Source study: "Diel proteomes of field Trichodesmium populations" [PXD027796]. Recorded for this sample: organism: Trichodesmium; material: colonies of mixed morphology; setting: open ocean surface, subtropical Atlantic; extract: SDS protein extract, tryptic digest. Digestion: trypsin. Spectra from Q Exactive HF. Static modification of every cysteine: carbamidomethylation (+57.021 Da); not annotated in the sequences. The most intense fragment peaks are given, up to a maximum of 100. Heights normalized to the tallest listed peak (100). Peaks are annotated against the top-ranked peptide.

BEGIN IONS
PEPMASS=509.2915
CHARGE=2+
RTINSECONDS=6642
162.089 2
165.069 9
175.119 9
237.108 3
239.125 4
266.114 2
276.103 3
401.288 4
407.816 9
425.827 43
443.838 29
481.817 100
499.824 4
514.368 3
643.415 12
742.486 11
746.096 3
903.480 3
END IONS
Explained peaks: y5 at 643.415; y6 at 742.486; y1 at 175.119; y3 at 401.288; y4 at 514.368; b2 at 276.103
Interpretation: M(ox)QVEILLR
Conf.: confident
Not ruled out: none close
Theoretical neutral mass: 1016.5689 Da
Error: -0.4 ppm
Explained intensity: 16%
Backbone bonds with an ion: 5 of 7
Measured neutral mass: 1016.568 Da
Order taken from the database: M1-Q2